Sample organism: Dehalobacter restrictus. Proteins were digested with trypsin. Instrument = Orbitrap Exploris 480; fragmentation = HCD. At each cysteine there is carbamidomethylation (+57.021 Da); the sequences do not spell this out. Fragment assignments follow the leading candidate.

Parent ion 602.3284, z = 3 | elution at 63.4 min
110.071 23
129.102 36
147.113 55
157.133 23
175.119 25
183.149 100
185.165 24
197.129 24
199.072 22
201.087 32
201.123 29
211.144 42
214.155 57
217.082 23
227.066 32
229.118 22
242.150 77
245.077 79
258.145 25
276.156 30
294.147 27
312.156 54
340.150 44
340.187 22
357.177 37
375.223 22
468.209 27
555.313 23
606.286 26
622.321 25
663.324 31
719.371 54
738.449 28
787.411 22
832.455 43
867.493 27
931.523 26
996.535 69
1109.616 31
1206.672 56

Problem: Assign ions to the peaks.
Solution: 147.113 y1+, 276.156 y2+, 375.223 y3+, 738.449 y6+, 867.493 y7+, 996.535 y8+, 1109.616 y9+, 555.313 y9++, 1206.672 y10+, 245.077 b2+, 129.102 y1-H2O+, 258.145 y2-H2O+, 227.066 b2-H2O+, 340.150 b3-H2O+, 468.209 b4-H2O+, 217.082 a2+, 183.149 internal-IP-CO, 201.123 internal-DI-CO, 211.144 internal-IP, 214.155 internal-IQ-CO, 229.118 internal-DI, 242.150 internal-IQ, 340.187 internal-PIE, 357.177 internal-DIQ, 606.286 internal-PIEEH, 719.371 internal-PIEEHL, 110.071 Imm-H

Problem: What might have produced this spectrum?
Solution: EDIQIPIEEHLIVEK [secure]

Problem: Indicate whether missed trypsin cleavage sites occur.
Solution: There are none.